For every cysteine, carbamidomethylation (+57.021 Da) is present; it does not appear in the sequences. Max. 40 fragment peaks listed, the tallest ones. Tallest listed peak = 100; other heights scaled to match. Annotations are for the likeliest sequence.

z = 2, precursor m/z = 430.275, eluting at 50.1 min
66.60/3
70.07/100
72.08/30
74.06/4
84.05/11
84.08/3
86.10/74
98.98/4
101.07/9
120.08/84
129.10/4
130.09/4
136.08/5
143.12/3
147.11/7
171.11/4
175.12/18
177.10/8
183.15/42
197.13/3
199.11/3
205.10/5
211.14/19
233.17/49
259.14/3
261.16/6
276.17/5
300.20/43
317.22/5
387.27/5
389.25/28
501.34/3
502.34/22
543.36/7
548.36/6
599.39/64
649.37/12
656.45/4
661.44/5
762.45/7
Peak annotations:
ion	m/z
y1 +R	175.12
y2 +T	276.17
y3 +L	389.25
y4 +L	502.34
y5 +P	599.39
y5 2+	300.20
b2 +FL	261.16
y2-NH3	259.14
a2	233.17
internal LP-CO	183.15
internal LP	211.14
imm(P)	70.07
imm(T)	74.06
imm(L/I)	86.10
imm(F)	120.08
Matches:
#1 FLPLLTR | 0.80
#2 TPLLFIR | 0.15
Observed mass: 858.535 Da

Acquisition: Digested with trypsin. Peptides were fragmented with HCD.